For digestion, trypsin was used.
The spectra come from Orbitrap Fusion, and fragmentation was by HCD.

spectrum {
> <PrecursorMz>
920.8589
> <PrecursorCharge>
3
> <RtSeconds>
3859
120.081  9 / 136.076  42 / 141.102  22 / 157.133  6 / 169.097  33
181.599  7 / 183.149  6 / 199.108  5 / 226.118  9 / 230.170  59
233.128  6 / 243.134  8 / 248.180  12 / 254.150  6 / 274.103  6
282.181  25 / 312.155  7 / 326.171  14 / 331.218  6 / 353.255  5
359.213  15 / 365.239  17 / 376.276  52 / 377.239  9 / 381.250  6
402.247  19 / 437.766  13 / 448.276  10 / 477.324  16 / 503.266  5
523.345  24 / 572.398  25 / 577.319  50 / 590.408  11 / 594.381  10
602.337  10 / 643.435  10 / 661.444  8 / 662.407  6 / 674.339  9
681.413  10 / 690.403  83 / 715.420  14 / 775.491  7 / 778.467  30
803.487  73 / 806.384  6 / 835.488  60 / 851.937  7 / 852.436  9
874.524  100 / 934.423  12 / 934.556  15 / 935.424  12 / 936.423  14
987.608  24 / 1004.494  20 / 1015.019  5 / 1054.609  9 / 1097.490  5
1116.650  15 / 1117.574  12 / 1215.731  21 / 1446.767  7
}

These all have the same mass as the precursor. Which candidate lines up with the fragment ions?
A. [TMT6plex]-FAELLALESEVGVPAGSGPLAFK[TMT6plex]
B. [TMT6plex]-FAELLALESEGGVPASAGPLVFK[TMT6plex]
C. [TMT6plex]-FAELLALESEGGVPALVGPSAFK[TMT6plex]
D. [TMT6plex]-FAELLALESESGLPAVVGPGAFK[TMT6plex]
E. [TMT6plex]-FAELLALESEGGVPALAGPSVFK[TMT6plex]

[TMT6plex]-FAELLALESEGGVPALVGPSAFK[TMT6plex], candidate C. b and y ions with a match: 11 for A, 12 for B, 17 for C, 11 for D and 13 for E.

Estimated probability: 99%
Ion assignments: {"376.276": "y1 +K[TMT6plex]", "523.345": "y2 +F", "594.381": "y3 +A", "681.413": "y4 +S", "778.467": "y5 +P", "835.488": "y6 +G", "934.556": "y7 +V", "1215.731": "y10 +PAL", "377.239": "b1 +[TMT6plex]-F", "448.276": "b2 +A", "577.319": "b3 +E", "690.403": "b4 +L", "803.487": "b5 +L", "874.524": "b6 +A", "987.608": "b7 +L", "1116.650": "b8 +E", "1446.767": "b12", "662.407": "a4", "775.491": "a5", "141.102": "int(PA-CO)", "169.097": "int(PA)", "243.134": "int(EL)", "254.150": "int(GVP)", "274.103": "int(SEG)", "282.181": "int(PAL)", "381.250": "int(VPAL)", "120.081": "immonium F", "230.170": "tag ion"}